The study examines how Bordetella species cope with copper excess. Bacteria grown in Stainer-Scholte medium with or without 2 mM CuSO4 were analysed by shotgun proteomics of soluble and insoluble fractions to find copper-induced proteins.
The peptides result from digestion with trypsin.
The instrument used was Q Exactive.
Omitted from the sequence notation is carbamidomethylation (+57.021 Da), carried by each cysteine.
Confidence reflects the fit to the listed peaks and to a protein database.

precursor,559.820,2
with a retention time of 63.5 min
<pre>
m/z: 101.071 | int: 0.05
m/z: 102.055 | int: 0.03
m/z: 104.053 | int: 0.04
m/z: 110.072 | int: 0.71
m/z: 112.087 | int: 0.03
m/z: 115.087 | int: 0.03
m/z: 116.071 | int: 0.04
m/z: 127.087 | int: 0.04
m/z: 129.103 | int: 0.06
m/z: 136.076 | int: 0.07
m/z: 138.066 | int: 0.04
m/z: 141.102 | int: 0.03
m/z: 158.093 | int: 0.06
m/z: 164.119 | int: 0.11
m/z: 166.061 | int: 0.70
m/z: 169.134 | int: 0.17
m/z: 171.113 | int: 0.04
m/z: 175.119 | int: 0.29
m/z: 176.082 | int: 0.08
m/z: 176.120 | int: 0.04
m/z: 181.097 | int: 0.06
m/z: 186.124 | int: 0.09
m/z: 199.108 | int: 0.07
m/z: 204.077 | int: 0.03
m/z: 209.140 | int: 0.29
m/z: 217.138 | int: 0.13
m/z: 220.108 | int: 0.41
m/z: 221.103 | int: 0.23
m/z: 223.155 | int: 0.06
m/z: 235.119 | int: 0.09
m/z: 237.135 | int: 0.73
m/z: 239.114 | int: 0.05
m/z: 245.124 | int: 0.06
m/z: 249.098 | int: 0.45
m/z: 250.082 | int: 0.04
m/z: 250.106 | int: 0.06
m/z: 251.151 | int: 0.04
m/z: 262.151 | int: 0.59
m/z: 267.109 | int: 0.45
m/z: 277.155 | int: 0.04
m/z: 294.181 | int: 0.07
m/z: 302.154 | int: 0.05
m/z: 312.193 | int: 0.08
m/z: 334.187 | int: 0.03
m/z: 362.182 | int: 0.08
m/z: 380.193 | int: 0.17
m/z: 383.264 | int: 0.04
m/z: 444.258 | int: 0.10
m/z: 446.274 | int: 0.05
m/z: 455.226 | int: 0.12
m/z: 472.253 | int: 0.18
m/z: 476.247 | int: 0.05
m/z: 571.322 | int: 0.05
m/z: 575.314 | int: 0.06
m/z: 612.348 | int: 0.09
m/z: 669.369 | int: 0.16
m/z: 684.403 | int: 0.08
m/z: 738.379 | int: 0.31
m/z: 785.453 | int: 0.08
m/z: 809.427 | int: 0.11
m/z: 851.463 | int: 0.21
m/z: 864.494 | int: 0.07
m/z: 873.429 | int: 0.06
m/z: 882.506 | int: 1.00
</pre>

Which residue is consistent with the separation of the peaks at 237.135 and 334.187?
The spacing comes out at 97.052. That corresponds to proline (P), residue mass 97.053.

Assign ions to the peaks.
- y1, 175.119
- y4, 472.253
- y5, 571.322
- y6, 684.403
- y7, 785.453
- y8, 882.506
- b2, 237.135
- b3, 334.187
- y1-NH3, 158.093
- y4-NH3, 455.226
- y8-H2O, 864.494
- a2, 209.140
- PTL-H2O internal, 294.181
- PTL internal, 312.193
- E immonium, 102.055
- H immonium, 110.072
- R-NH3 immonium, 112.087

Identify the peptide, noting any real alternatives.
VHPTLVPAER
Estimated probability: 0.99
Alternatives: none found
Further peaks fit a co-eluting peptide: EHIYVVDSR (2+), giving y2 262.151, b2 267.109, b3 380.193, y4 476.247, y5 575.314, y6 738.379, y7 851.463